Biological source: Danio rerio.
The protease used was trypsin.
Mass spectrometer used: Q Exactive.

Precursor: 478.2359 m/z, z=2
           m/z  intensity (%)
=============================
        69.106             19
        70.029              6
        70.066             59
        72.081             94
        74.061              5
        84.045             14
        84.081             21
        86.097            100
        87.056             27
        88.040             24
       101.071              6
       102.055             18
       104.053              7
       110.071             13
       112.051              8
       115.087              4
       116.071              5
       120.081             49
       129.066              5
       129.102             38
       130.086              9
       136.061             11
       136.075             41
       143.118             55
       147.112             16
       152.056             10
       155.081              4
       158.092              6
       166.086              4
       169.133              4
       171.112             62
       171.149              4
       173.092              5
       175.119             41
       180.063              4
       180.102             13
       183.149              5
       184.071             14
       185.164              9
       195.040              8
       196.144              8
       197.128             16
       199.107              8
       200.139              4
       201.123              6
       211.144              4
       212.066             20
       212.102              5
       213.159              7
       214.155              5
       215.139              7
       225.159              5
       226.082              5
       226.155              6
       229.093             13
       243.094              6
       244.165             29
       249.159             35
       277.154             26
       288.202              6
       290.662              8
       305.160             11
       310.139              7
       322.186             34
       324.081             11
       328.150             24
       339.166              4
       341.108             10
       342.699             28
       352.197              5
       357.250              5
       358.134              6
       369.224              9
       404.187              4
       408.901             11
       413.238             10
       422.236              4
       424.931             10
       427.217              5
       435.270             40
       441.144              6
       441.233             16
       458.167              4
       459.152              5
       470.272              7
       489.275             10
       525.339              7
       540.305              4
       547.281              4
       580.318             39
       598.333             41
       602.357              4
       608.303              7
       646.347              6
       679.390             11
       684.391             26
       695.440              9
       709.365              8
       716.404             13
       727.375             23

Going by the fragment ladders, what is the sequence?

For the precursor at m/z 478.2359 in charge state 2+, the neutral mass is 954.457 Da.

In the y series, reading runs from the C-terminus and begins at water plus a proton (19.018):
y1 175.119: +156.101 = R
y2 322.186: +147.067 = F
y3 435.270: +113.084 = L/I
y4 598.333: +163.063 = Y
y5 727.375: +129.042 = E
Last y ion to MH+: 228.09 = a gap (could be M + P, or N + N, in either order)

The b ions, taken from the N-terminus, build up from a proton (1.007):
b2 229.093: +228.086 = a gap (could be M + P, or N + N, in either order)
b3 358.134: +129.041 = E

From these steps alone: <228.086>EYLFR. Each L may be isoleucine.

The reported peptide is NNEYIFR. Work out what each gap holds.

228.086 Da is NN, whose residues add up to 228.086.
Whole peptide: calculated 954.456 Da, measured 954.457.

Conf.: 0.99
Ion assignments:
175.119 y1+
322.186 y2+
435.270 y3+
598.333 y4+
727.375 y5+
229.093 b2+
358.134 b3+
158.092 y1-NH3+
305.160 y2-NH3+
580.318 y4-H2O+
709.365 y5-H2O+
212.066 b2-NH3+
341.108 b3-NH3+
87.056 a1+
84.045 imm(E-H2O)
86.097 imm(L/I)
102.055 imm(E)
120.081 imm(F)
136.075 imm(Y)